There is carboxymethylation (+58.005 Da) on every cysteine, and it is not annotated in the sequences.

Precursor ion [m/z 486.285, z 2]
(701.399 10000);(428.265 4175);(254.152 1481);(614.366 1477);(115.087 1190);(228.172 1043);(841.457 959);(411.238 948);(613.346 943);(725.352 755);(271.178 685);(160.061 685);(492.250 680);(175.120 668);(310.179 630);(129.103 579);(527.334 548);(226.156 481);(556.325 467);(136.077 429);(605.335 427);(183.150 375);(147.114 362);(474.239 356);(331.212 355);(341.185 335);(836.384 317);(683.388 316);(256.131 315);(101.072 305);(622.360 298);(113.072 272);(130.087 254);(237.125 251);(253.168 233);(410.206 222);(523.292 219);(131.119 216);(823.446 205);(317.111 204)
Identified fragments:
175.120,y1
331.212,y3
428.265,y4
527.334,y5
614.366,y6
701.399,y7
271.178,b2
411.238,y4-NH3
683.388,y7-H2O
841.457,y8-NH3
253.168,b2-H2O
254.152,b2-NH3
341.185,b3-NH3
First choice: LR[Deamidated]SSVPGVR [90%]
Mods: citrullination on R2
Theoretical neutral mass: 970.5560 Da
Share of listed intensity explained: 64%
Bond coverage: 6 of 8
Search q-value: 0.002
Observed mass: 970.555 Da

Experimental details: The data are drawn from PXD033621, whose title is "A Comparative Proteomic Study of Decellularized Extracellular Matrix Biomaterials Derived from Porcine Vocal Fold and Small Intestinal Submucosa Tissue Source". organism=Sus scrofa. Conditions of this sample: material: vocal fold; treatment: decellularized. Digest: trypsin. The spectra were recorded on Orbitrap Fusion.